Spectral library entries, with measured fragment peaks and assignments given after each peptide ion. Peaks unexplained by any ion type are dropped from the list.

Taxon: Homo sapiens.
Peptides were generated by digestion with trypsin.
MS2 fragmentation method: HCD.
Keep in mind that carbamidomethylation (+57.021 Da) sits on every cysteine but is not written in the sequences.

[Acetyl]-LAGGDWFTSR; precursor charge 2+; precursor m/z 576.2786
<peaks>
158.092: 10 y1-NH3
159.092: 32 Imm-W
171.077: 5 int(TS-H2O)
175.119: 40 y1
189.087: 4 int(TS)
199.144: 56 a2
209.129: 10 b2-H2O
227.139: 18 b2
230.077: 4 int(GGD)
245.125: 7 y2-NH3
262.151: 11 y2
284.160: 5 b3
301.114: 7 int(AGGD)
302.114: 6 int(DW)
346.175: 12 y3-NH3
363.199: 16 y3
416.157: 5 int(GGDW)
456.208: 3 b5
493.240: 6 y4-NH3
510.267: 23 y4
696.347: 64 y5
811.374: 9 y6
868.396: 13 y7
907.407: 4 y8-H2O
925.417: 100 y8
996.455: 61 y9
</peaks>
Chance of being right: 0.99

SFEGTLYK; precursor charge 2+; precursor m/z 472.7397
<peaks>
102.056: 5 Imm-E
120.081: 70 Imm-F
129.103: 25 y1-H2O
130.087: 14 y1-NH3
136.076: 22 Imm-Y
147.113: 18 y1
207.113: 100 a2
215.139: 3 int(TL)
235.108: 12 b2
270.110: 4 int(EGT-H2O)
288.119: 5 int(EGT)
310.177: 17 y2
423.262: 3 y3
581.330: 16 y5
692.364: 8 y6-H2O
710.372: 31 y6
</peaks>
Chance of being right: 0.98

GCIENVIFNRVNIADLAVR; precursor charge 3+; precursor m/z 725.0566
<peaks>
102.055: 8 Imm-E
120.081: 64 Imm-F
133.043: 8 Imm-C(cam)
157.134: 20 int(IA-CO)
158.093: 16 y1-NH3
175.119: 70 y1
185.129: 15 int(IA)
186.124: 12 int(NV-CO)
190.064: 15 a2
214.118: 12 int(NV)
215.138: 24 int(IE-CO)
218.059: 100 b2
243.133: 19 int(IE)
244.092: 12 int(EN)
257.161: 11 y2-NH3
328.198: 8 y3-NH3
343.161: 9 int(ENV)
357.177: 9 int(IEN)
458.308: 100 y4
573.335: 11 y5
620.860: 13 y11^2+
644.371: 18 y6
694.394: 36 y12^2+
750.934: 74 y13^2+
800.472: 27 y14^2+
848.978: 8 y15-NH3^2+
857.493: 51 y15^2+
871.500: 26 y8
913.001: 10 y16-H2O^2+
913.508: 13 y16-H2O^2+ isotope
922.012: 59 y16^2+
978.551: 31 y17^2+
1370.747: 8 y12-NH3
</peaks>
Chance of being right: 0.99

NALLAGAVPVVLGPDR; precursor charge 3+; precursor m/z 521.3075
<peaks>
157.134: 6 int(AL-CO)
158.092: 23 a2
169.133: 50 int(VP-CO)
175.119: 52 y1
185.128: 6 int(AL)
185.165: 7 int(VL-CO)
186.087: 33 b2
197.129: 51 int(VP)
199.181: 8 int(LL-CO)
200.103: 15 int(AGA)
213.158: 6 int(VL)
227.176: 9 int(LL)
228.135: 7 int(GAV)
271.176: 24 a3
296.196: 19 int(VPV)
299.171: 57 b3
384.260: 6 a4
387.196: 18 y3
412.253: 9 b4
426.748: 22 y8^2+
427.192: 8 y4-NH3
444.220: 95 y4
503.294: 15 y10-NH3^2+
523.288: 7 b6-NH3
557.305: 73 y5
594.327: 18 b7-NH3
611.347: 14 b7
656.372: 80 y6
693.394: 7 b8-NH3
710.415: 22 b8
755.432: 15 y7
852.495: 100 y8
</peaks>
Chance of being right: 0.99

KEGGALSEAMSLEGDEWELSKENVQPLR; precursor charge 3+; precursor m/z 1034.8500
<peaks>
159.093: 25 Imm-W
175.120: 13 y1
385.257: 78 y3
443.231: 20 b5
513.321: 15 y4
535.808: 23 y9^2+
556.313: 35 b6
592.348: 35 y10^2+
726.434: 48 y6
749.917: 18 y12^2+
805.425: 15 y13-H2O^2+
814.435: 39 y13^2+
843.422: 17 b9
855.475: 69 y7
900.457: 19 y15^2+
974.470: 18 b10
983.579: 23 y8
1028.850: 45 parent-H2O^3+
1029.171: 100 parent-NH3^3+
1065.039: 37 y18^2+
1070.607: 75 y9
1130.555: 38 y19^2+
1166.074: 49 y20^2+
1183.694: 45 y10
1274.122: 49 y22^2+
1312.740: 17 y11
1330.643: 39 y23^2+
1423.202: 19 y26^2+
1487.734: 21 y27^2+
</peaks>
Chance of being right: 0.99